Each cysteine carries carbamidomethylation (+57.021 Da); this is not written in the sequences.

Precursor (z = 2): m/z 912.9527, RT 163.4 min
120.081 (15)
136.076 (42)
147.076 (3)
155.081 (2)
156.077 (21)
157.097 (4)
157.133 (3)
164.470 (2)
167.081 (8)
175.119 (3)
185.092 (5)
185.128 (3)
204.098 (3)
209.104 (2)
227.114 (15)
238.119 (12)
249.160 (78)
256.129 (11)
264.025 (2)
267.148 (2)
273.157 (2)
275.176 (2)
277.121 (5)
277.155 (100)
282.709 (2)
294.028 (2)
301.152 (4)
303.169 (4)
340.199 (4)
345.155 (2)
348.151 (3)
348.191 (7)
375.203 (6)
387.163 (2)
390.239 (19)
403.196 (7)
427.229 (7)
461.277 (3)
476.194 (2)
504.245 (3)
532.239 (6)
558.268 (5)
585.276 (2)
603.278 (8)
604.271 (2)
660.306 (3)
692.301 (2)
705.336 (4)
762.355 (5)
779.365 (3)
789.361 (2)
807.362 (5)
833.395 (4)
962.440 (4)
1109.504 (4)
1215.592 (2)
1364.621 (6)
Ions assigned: y1 +H (156.077), y2 +A (227.114), y3 +I (340.199), y4 +S (427.229), y5 +M (558.268), y6 +F (705.336), y7 +G (762.355), y8 +A (833.395), y9 +E (962.440), y10 +F (1109.504), y13 +PSA (1364.621), b2 +IY (277.155), b3 +L (390.239), b4 +A (461.277), y2-H2O (209.104), a2 (249.160), internal-PS-CO (157.097), internal-LA-CO (157.133), internal-PS-H2O (167.081), internal-PS (185.092), internal-LA (185.128), internal-APS-H2O (238.119), internal-APS (256.129), internal-FE (277.121), internal-YLA (348.191), internal-PSAF (403.196), internal-PSAFE (532.239), internal-PSAFEA (603.278), immonium F (120.081), immonium Y (136.076)
Call: IYLAPSAFEAGFMSIAH, 0.99
PTMs: none
Calculated monoisotopic mass: 1823.8916 Da
Precursor error: -0.4 ppm
Bonds covered: 13 of 16
Protein: Glutamate-1-semialdehyde 2,1-aminomutase (hemL, B4EUE1)
Location: 391-407
Neutral mass: 1823.891 Da
Residues whose order the peaks leave open: I1-Y2, P5-A7

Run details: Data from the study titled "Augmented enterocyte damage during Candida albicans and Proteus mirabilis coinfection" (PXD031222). The study's record names Candida albicans and Proteus mirabilis HI4320. For digestion, trypsin was used. Instrument: Q Exactive HF.